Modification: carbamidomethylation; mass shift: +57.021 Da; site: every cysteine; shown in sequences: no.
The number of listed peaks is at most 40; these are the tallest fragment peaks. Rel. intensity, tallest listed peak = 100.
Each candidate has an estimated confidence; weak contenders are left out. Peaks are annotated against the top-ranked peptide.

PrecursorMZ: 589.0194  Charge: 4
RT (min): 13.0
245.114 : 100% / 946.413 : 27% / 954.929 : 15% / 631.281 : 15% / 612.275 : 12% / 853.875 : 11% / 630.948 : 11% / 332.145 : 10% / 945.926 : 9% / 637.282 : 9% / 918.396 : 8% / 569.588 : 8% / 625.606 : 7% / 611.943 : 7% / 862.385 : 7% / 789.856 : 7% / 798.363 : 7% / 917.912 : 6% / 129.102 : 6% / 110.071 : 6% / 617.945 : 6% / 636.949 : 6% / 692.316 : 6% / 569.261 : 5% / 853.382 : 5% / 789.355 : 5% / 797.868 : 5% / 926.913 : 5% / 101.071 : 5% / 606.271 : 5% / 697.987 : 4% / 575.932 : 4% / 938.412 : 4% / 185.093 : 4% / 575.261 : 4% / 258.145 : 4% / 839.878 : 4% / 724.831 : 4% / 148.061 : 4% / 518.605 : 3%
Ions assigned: y1 148.061; y2 245.114; y3 332.145; b14^2 797.868; b15^2 862.385; b15^3 575.261; b16^3 617.945; b17^2 954.929; b17^3 636.949; b13-NH3^2 724.831; b14-NH3^2 789.355; b15-H2O^2 853.382; b15-NH3^2 853.875; b16-NH3^2 917.912; b17-H2O^2 945.926; b17-NH3^2 946.413; a1 101.071; SP internal 185.093; GLS internal 258.145; imm H 110.071; b17^3 13C 637.282; b14-NH3^2 13C 789.856; b14^2 13C 798.363
Possible identities:
1. QQLHGQEQGHHGQEEQGLSPE (85%)
Chemical formula: C96H145N33O37; Calculated monoisotopic mass: 2352.0479 Da; Bond coverage: 7 of 20; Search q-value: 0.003; Source protein: Protamine-2 (PRM2, P04554); Taxon: Homo sapiens; Measured neutral mass: 2352.048 Da; Termini: one end was not made by the enzyme; Order taken from the database: Q1-E14

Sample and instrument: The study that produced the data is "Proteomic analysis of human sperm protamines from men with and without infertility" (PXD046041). In terms of species, the sample is from Homo sapiens. The sample: material: sperm; extract: acid-extracted protamines, gel bands of protamine 1 and 2. Protease for the digest: trypsin. MS/MS acquired on Orbitrap Fusion Lumos.